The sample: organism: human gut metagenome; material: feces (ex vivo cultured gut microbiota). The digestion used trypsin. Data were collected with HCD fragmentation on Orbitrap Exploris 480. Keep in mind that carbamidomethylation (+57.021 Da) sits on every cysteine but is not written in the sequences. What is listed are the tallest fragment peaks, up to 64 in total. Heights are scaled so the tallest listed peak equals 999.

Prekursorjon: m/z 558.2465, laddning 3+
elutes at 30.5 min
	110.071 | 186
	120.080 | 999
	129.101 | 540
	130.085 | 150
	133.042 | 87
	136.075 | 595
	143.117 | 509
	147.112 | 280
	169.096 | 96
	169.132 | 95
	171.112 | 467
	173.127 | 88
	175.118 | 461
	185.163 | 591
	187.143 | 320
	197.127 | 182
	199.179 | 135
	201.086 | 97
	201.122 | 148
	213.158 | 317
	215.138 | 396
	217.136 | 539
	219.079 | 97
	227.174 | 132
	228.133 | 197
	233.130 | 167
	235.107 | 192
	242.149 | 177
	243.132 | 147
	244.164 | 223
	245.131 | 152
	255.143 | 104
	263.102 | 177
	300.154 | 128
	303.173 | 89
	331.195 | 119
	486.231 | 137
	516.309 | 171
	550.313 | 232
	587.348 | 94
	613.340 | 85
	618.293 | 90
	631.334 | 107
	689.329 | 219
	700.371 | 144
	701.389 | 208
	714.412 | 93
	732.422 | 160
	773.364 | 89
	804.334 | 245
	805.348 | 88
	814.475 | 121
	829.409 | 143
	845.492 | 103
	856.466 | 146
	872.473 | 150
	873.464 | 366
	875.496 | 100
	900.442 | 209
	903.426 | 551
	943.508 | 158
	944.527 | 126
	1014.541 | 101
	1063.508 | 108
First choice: FDMSEYAESHTISR - 0.99
Modified residues: none
Elemental formula: C71H105N19O26S
Bond coverage: 7 of 13
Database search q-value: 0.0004
Precursor neutral mass: 1671.718 Da
Order not fixed by the main ion series: F1-D2, M3-E5, H10-S13
Fragment assignments: y1 = 175.118; y5 = 613.340; y6 = 700.371; y7 = 829.409; y8 = 900.442; y9 = 1063.508; b2 = 263.102; a2 = 235.107; imm. H = 110.071; imm. F = 120.080; imm. Y = 136.075